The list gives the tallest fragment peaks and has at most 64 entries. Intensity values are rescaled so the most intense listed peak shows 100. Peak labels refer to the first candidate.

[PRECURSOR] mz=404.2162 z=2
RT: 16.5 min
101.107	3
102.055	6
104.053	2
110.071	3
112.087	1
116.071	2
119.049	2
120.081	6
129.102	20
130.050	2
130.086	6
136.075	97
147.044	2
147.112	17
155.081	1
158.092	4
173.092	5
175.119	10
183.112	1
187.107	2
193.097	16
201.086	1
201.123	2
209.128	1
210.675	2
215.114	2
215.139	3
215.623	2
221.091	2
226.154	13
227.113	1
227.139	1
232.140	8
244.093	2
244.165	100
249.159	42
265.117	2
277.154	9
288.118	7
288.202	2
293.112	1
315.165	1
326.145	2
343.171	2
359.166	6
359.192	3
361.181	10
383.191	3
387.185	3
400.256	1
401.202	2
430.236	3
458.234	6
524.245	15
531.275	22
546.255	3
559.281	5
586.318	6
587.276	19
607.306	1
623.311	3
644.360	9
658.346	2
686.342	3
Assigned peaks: {"147.112": "y1 +K", "244.165": "y2 +P", "359.192": "y3 +D", "531.275": "y5 +TA", "644.360": "y6 +L", "277.154": "b2 +YL", "129.102": "y1-H2O", "130.086": "y1-NH3", "226.154": "y2-H2O", "227.139": "y2-NH3", "546.255": "b5-H2O", "249.159": "a2", "155.081": "internal-TA-H2O", "173.092": "internal-TA", "215.139": "internal-LT", "288.118": "internal-TAD", "401.202": "internal-LTAD", "101.107": "imm K", "136.075": "imm Y"}
Peptide: YLTADPK
Posterior probability: 0.99
Alternatives: none
Calculated monoisotopic mass: 806.4174 Da; Precursor mass error: +0.5 ppm; Backbone bonds with an ion: 5 of 6; Protein: Fascin (LOC116297236, A0A6P8I187); Position in protein: 60-66; Observed mass: 806.418 Da; Order not fixed by the main ion series: T3-A4

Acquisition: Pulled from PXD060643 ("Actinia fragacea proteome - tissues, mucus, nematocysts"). The sample is from Actinia fragacea. Conditions of this sample: material: nematocysts; extract: SDT buffer protein extract, trypsin digest. The enzyme used for digestion was trypsin. Acquisition was done on Q Exactive HF.